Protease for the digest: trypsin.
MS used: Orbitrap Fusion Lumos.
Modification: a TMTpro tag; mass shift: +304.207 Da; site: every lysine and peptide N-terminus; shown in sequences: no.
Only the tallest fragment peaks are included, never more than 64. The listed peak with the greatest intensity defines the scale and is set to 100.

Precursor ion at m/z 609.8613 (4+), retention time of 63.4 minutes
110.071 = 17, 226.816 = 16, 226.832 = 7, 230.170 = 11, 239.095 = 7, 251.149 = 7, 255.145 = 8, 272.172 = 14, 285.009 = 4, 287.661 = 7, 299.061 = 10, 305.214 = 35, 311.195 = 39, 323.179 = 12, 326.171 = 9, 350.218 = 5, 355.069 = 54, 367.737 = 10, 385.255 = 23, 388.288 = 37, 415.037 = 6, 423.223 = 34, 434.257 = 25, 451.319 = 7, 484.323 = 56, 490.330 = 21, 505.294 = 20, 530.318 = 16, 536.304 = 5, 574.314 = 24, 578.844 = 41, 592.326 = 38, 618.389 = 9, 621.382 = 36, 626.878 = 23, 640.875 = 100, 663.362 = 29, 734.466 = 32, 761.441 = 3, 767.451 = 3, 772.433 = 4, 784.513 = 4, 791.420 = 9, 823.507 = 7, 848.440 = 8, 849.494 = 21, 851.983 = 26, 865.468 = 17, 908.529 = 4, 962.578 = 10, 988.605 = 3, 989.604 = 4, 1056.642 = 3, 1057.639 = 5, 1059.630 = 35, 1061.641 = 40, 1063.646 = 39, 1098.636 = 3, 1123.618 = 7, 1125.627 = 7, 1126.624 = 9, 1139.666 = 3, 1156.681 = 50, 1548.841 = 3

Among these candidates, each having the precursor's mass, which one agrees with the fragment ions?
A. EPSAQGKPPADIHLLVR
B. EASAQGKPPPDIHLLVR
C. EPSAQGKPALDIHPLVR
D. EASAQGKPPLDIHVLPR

D - EASAQGKPPLDIHVLPR. How many b and y ions does each candidate match? 1 for A, 13 for B, 10 for C and 23 for D.

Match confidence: firm, 99%
Assignments: 640.875 = b7++, 484.323 = y4, 1156.681 = y10, 578.844 = y10++, 311.195 = y5++, 592.326 = b3, 621.382 = y5, 305.214 = intact tag, 1059.630 = y9, 423.223 = int. PPLD, 734.466 = y6, 663.362 = b4, 851.983 = b11++, 434.257 = b1, 574.314 = b3-H2O, 385.255 = y3, 849.494 = y7, 490.330 = int. GK, 505.294 = b2, 110.071 = imm H, 530.318 = y9++, 272.172 = y2, 367.737 = y6++, 962.578 = y8, 791.420 = b5, 618.389 = int. QGK, 326.171 = int. PLD, 848.440 = b6, 255.145 = y2-NH3, 251.149 = int. IH, 823.507 = y12++, 536.304 = int. PPLDI, 350.218 = int. IHV, 908.529 = b12++